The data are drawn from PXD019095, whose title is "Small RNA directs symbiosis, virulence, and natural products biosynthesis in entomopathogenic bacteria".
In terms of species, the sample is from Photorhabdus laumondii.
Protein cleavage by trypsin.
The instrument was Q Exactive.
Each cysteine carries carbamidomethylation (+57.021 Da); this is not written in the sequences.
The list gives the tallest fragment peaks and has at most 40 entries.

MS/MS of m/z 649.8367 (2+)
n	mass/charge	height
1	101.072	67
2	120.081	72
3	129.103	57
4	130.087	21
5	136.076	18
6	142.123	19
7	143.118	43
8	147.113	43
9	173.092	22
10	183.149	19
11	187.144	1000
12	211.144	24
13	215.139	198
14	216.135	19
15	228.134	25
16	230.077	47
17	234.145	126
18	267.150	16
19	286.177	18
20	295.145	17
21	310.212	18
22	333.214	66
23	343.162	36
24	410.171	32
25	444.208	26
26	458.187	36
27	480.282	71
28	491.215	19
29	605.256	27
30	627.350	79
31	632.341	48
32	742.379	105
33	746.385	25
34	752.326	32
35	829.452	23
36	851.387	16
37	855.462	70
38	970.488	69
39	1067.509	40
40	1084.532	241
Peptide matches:
* TLNDLDFFVSK (prob. 99%)
Mods: none; Formula: C60H91N13O19; Bonds covered: 9 of 10; Protein match: Nucleotidyltransferase (GPY51_03665, A0A6L9JG28); Position in protein: 130-140; Stretches of unproven order: T1-L2
Fragment ions:
120.081 → immonium F
129.103 → y(1)-H2O
130.087 → y(1)-NH3
147.113 → y(1)
187.144 → a(2)
215.139 → b(2)
216.135 → y(2)-H2O
228.134 → internal LN
230.077 → internal ND
234.145 → y(2)
267.150 → internal FF-CO
295.145 → internal FF
333.214 → y(3)
343.162 → internal LND
410.171 → internal DFF
444.208 → b(4)
458.187 → internal NDLD
480.282 → y(4)
491.215 → internal DLDF
627.350 → y(5)
742.379 → y(6)
855.462 → y(7)
970.488 → y(8)
1067.509 → y(9)-NH3
1084.532 → y(9)